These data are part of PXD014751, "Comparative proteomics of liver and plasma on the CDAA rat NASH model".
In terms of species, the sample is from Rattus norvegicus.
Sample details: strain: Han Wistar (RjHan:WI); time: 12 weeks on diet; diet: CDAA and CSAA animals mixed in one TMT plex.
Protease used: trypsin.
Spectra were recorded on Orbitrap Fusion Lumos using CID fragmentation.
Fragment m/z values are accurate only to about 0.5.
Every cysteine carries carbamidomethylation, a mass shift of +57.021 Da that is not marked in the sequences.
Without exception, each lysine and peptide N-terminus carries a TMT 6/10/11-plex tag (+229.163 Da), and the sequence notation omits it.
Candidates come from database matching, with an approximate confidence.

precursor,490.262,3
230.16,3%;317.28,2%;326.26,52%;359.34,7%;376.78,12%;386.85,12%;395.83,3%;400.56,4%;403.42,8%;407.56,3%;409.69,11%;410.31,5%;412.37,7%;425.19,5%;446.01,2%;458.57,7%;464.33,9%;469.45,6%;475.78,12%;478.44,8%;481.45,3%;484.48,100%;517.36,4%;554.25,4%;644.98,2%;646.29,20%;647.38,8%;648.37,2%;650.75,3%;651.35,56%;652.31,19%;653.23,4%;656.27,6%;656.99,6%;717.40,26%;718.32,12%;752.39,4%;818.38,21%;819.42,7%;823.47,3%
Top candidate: TWEATPEHIR
Match confidence: 0.99
PTMs: only the fixed ones; Chemical formula: C63[13C]4H102N17[15N]O19; Theoretical neutral mass: 1467.7673 Da; Share of listed intensity explained: 76%; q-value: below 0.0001
Marked peaks: 484.48 precursor-H2O^3; 651.35 y_5; 326.26 y_5^2; 717.40 b_4; 818.38 b_5; 646.29 b_3; 652.31 y_5 M+1; 718.32 b_4 M+1; 376.78 y_6^2; 409.69 b_5^2; 647.38 b_3 M+1; 819.42 b_5 M+1; 412.37 y_7^2; 425.19 y_3; 517.36 b_2; 752.39 y_6; 554.25 y_4; 823.47 y_7